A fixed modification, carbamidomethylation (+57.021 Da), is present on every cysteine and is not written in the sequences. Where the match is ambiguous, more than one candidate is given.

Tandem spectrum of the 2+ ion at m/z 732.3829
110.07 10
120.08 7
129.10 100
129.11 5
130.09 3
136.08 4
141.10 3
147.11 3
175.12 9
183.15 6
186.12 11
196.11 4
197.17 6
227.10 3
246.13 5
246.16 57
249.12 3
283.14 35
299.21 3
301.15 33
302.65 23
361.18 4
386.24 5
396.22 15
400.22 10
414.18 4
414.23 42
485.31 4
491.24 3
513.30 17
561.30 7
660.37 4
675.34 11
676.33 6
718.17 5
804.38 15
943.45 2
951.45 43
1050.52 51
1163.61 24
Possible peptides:
- DGKIVFENTVDAR - confident
Chemical formula: C63H102N18O22; Calculated mass: 1462.7416 Da; Backbone bonds with an ion: 9 of 12; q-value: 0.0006
Peak labels: y_2 = 246.16 | y_9 = 1050.52 | y_8 = 951.45 | b_4 = 414.23 | b_3-H2O = 283.14 | b_3 = 301.15 | y_10 = 1163.61 | b_5 = 513.30 | b_4-H2O = 396.22 | y_7 = 804.38 | y_6 = 675.34 | internal GK = 186.12 | y_1 = 175.12 | immonium F = 120.08 | y_5 = 561.30 | immonium R = 129.11 | a_4 = 386.24 | a_5 = 485.31 | y_3 = 361.18 | b_6 = 660.37 | internal GKI = 299.21

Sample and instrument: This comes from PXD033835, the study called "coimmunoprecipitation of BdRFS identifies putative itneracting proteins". Source organism: Brachypodium distachyon. Conditions of this sample: material: leaf; health: healthy; extract: co-immunoprecipitation eluate, in-gel trypsin digest. Proteolysis: trypsin. Acquired on Q Exactive HF with HCD.